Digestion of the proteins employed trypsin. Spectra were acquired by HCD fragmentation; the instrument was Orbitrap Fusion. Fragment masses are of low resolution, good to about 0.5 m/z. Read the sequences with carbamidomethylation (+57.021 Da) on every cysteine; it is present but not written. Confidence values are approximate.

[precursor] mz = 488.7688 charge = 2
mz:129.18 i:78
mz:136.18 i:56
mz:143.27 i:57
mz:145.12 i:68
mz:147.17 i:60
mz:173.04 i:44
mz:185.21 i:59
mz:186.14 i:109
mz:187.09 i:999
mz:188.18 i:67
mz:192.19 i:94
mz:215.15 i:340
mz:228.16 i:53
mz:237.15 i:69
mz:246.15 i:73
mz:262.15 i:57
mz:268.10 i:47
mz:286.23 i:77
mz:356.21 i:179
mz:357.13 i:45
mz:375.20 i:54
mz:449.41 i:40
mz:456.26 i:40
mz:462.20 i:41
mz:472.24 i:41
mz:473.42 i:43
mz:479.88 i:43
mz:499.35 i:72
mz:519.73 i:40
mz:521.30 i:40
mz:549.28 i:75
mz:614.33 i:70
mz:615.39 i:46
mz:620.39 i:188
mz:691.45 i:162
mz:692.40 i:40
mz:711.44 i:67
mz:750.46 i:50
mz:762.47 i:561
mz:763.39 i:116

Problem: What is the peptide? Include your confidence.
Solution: {"TLAAASSLDK": "very high"}

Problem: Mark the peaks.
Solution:
147.17,y1
262.15,y2
375.20,y3
462.20,y4
549.28,y5
620.39,y6
691.45,y7
762.47,y8
215.15,b2
286.23,b3
129.18,y1-18
187.09,a2
479.88,parent-18^2+
692.40,y7 isotope
763.39,y8 isotope